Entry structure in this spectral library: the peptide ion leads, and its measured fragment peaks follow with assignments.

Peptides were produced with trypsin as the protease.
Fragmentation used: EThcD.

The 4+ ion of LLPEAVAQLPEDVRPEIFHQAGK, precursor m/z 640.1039
178.314 61
178.320 290
199.180 40 a2
227.175 163 b2
244.129 71
259.152 53 z3
329.182 99
341.255 32 c3
403.230 79 y4
425.750 52
468.281 29
470.297 113 c4
510.301 70
510.803 158
524.269 111 z5
541.948 33
583.557 654 y21++++
583.809 999 z10++
584.059 706
631.814 31
633.349 33 z11++
634.304 50
645.675 33 y17+++
668.865 112
671.338 140 z6
678.697 44 y18+++
690.861 40 z12++
691.361 54 z12++ isotope
711.438 44 c7
722.827 32
755.382 66 z13++
770.441 32
773.078 32
777.740 506 y21+++
784.422 172 z7
800.146 30
810.096 64 c22+++
810.430 138 c22+++ isotope
811.919 51 y14++
819.770 90
823.467 207 c15++
829.113 32
829.781 46
833.451 113
860.450 94 z15++
868.461 30 y15++
887.987 231 c16++
895.962 34
913.464 134 z8
924.479 68 z16++
924.980 104 z16++ isotope
932.484 49 y16++
944.529 241 c17++
951.448 41
959.471 33
959.996 81 z17++
965.500 38
968.008 30 y17++
996.558 36
1017.542 33 y18++
1018.062 215 c18++
1045.049 308 z19++
1049.636 33 c10
1052.052 33
1053.059 39 y19++
1064.586 96
1080.063 33
1086.592 127 c19++
1087.095 193 c19++ isotope
1109.570 93 z20++
1129.117 38
1150.621 278 c20++
1164.134 78
1178.676 96 c11
1186.141 45 c21++
1193.145 33
1214.650 360 c22++
1250.174 52
1392.770 91 c13
1393.774 100 c13 isotope
1645.919 34 c15
Match probability: 0.90

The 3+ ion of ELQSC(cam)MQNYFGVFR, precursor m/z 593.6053
148.507 75
148.511 26
159.100 41 z1
163.753 13
174.099 15
175.118 64 y1
178.313 36
178.319 525
190.910 18
198.868 16
201.228 17
217.250 17
230.591 17
235.907 18
239.095 33
243.134 24 b2
255.843 19
292.702 20
299.062 42
306.168 72 z2
313.176 58 y5++
322.187 77 y2
353.181 52 b3-H2O
355.069 999
362.208 23
371.101 90
371.192 40 b3
373.080 49
388.219 28 c3
394.707 23 y6++
439.181 56
451.730 31 y7++
462.258 47 z4
467.552 19
475.251 102 c4
478.277 452 y4
495.048 19
496.202 70
502.155 21
515.758 47 y8++
563.736 80
568.728 60
577.125 79
577.733 316
581.277 39 y9++
581.924 31
582.259 56
587.601 192 parent-H2O+++
587.932 321 parent-NH3+++
609.327 208 z5
618.254 23 b5
625.345 364 y5
629.259 26
642.760 30
651.268 155
704.811 87 y11++
717.698 26
729.312 26
729.817 39
749.292 30 b6
766.323 25 c6
768.836 42 y12++
772.388 32 z6
785.061 27
788.407 89 y6
790.408 35
814.379 31
852.382 20
853.384 27
853.862 22
854.361 47
859.405 101
894.380 111 c7
902.450 61 y7
950.857 22
991.395 94 b8
1008.419 46 c8
1014.491 28 z8
1136.198 22
1154.461 58 b9
1171.485 261 c9
1171.600 25
1171.627 26
1185.623 52
1186.672 31
1187.664 96
1215.559 126
1274.538 125
1318.554 238 c10
1329.404 22
1392.588 52 z11
1428.551 21
1431.640 26
1474.641 64 c12
1475.646 71 c12 isotope
1577.691 50
1578.702 77
1621.708 334 c13
1621.838 16
1622.713 374 c13 isotope
Match probability: 0.99

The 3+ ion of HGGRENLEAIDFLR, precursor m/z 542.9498
148.507 99
159.100 46 z1
178.317 600
195.087 63 b2
212.114 49 c2
229.129 175
269.135 156 c3
272.184 75 z2
363.190 37
376.197 114
381.222 59
415.951 35
419.252 318 z3
425.236 999 c4
433.215 50
435.271 52 y3
490.289 38
510.265 46
534.280 109 z4
546.298 58
550.295 47 y4
554.279 451 c5
624.308 56
645.365 59 y5-H2O
647.362 91 z5
655.377 73
661.327 44
668.321 560 c6
678.081 46
692.367 77
698.347 45
698.402 38
700.358 38
709.044 45
712.393 43
714.356 35
717.716 55
718.055 160
718.399 461 z6
723.048 95
723.385 460
724.350 42
726.897 57
734.419 120 y6
735.876 80
756.904 64
764.376 82 b7
777.880 44
778.384 56
781.405 507 c7
784.414 264
841.399 39
847.442 326 z7
866.433 70
872.494 51
876.481 58
904.109 37
910.447 583 c8
917.478 45
941.499 40
950.988 80
960.525 509 z8
981.488 105 c9
1002.546 37
1005.532 91
1050.556 54
1069.611 79
1071.556 43
1074.567 295 z9
1085.078 203
1086.636 191
1088.072 39
1088.590 178
1090.588 116 y9
1094.568 270 c10
1165.584 84
1203.609 841 z10
1209.594 621 c11
1219.631 63 y10
1356.660 129 c12
1359.709 318 z11
1375.725 53 y11
1401.714 42
1416.729 143 z12
1417.731 189 z12 isotope
1425.727 75
1432.749 80 y12
1433.755 91 y12 isotope
1469.743 336 c13
1473.757 72 z13
1568.799 140
Match probability: 0.99